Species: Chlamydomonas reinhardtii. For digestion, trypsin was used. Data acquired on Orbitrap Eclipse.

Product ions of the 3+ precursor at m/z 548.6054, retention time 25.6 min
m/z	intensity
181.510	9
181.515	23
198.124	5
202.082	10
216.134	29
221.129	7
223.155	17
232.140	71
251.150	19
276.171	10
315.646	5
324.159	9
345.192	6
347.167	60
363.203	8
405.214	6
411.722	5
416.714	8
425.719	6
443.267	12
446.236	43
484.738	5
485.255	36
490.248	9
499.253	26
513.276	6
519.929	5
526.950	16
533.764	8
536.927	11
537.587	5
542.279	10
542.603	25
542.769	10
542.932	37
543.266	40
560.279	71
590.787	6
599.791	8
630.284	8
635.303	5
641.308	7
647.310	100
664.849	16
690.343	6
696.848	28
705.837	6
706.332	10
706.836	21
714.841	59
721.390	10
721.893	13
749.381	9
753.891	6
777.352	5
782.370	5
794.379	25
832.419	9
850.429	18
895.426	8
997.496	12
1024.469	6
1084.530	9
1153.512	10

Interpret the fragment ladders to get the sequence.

Precursor m/z 548.6054 at 3+ works out to 1642.794 Da neutral mass.

y ions in order from the C-terminus, measured from water plus a proton (19.018):
y2 232.140: +213.122 = possibly G + R, or N + V (order not shown)
y3 347.167: +115.027 = D
y4 446.236: +99.069 = V
y5 560.279: +114.043 = N
y6 647.310: +87.031 = S
y7 794.379: +147.069 = F
y8 895.426: +101.047 = T
y9 1024.469: +129.043 = E
y10 1153.512: +129.043 = E
Difference between MH+ and the last y ion: 490.29 = an unread stretch

b series, N-terminal residue first, counted from a proton (1.007):
b2 216.134: +215.127 = possibly K + S (order not shown)
b3 363.203: +147.069 = F
b ion 749.381: +386.178 = an unread stretch
b ion 850.429: +101.048 = T
b ion 997.496: +147.067 = F
b ion 1084.530: +87.034 = S

Across the two ladders, b 363.203 to the complement of y 1153.512: 128.09 = K

So far the sequence reads [215.127 Da]FKEETFSNVD[213.122 Da], with masses in place of the unread parts.

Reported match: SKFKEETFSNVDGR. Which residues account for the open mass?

215.127: SK, 215.127 by calculation
213.122: GR, 213.123 by calculation
Its calculated mass is 1642.795 Da, and the precursor gives 1642.794.

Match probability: 99%
Marked peaks: 232.14 -> y2, 347.17 -> y3, 446.24 -> y4, 560.28 -> y5, 647.31 -> y6, 324.16 -> y6 2+, 794.38 -> y7, 895.43 -> y8, 1024.47 -> y9, 1153.51 -> y10, 641.31 -> y11 2+, 714.84 -> y12 2+, 216.13 -> b2, 363.20 -> b3, 749.38 -> b6, 850.43 -> b7, 425.72 -> b7 2+, 997.50 -> b8, 499.25 -> b8 2+, 1084.53 -> b9, 542.77 -> b9 2+, 599.79 -> b10 2+, 706.84 -> b12 2+, 630.28 -> y6-NH3, 315.65 -> y6-NH3 2+, 777.35 -> y7-NH3, 705.84 -> y12-H2O 2+, 706.33 -> y12-NH3 2+, 198.12 -> b2-H2O, 345.19 -> b3-H2O, 832.42 -> b7-H2O, 416.71 -> b7-H2O 2+, 490.25 -> b8-H2O 2+, 533.76 -> b9-H2O 2+, 590.79 -> b10-H2O 2+, 721.39 -> a6, 542.60 -> precursor-H2O 3+, 542.93 -> precursor-NH3 3+, 202.08 -> int. SN, 276.17 -> int. KF, 405.21 -> int. FKE, 543.27 -> precursor-NH3 3+ isotope